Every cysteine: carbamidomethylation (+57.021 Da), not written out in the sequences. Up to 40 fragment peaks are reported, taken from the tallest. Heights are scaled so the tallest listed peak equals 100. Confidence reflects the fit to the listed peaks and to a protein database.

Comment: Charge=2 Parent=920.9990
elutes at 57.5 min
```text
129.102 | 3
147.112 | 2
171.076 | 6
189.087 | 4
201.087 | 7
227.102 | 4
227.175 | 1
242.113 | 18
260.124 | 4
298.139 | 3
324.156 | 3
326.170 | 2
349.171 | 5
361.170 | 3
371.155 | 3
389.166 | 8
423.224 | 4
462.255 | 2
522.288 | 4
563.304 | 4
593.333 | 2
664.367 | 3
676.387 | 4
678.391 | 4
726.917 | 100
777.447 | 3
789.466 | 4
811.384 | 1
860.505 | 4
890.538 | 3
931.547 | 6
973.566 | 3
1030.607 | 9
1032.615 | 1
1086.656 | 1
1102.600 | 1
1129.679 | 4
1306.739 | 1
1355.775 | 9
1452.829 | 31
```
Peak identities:
y1 +K 147.112
y3 +SD 349.171
y4 +I 462.255
y5 +T 563.304
y6 +L 676.387
y7 +I 789.466
y8 +A 860.505
y9 +A 931.547
y10 +V 1030.607
y11 +V 1129.679
y13 +PE 1355.775
y13++ 678.391
y14 +P 1452.829
y14++ 726.917
b2 +ST 189.087
b3 +A 260.124
b4 +E 389.166
b8 811.384
y1-H2O 129.102
b2-H2O 171.076
b3-H2O 242.113
b4-H2O 371.155
a4 361.170
internal AE 201.087
internal EP 227.102
internal IL 227.175
internal AEP 298.139
internal EPP 324.156
internal PEV 326.170
internal PPEV 423.224
internal PPEVV 522.288
Possible peptides:
1) STAEPPEVVAAILTISDK [0.99]
Mods: none
Chemical formula: C81H137N19O29
Mass error: +0.3 ppm
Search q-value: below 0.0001
Precursor neutral mass: 1839.983 Da
Residues the ladder does not order: S1-T2, P6-E7, S16-D17

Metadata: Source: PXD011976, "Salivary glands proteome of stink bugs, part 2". This sample is of Nezara viridula origin. Sample details: material: salivary glands; sex and stage: mature female; extract: soluble protein extract, trypsin digest. Digestion: trypsin. Mass spectrometer used: Q Exactive Plus.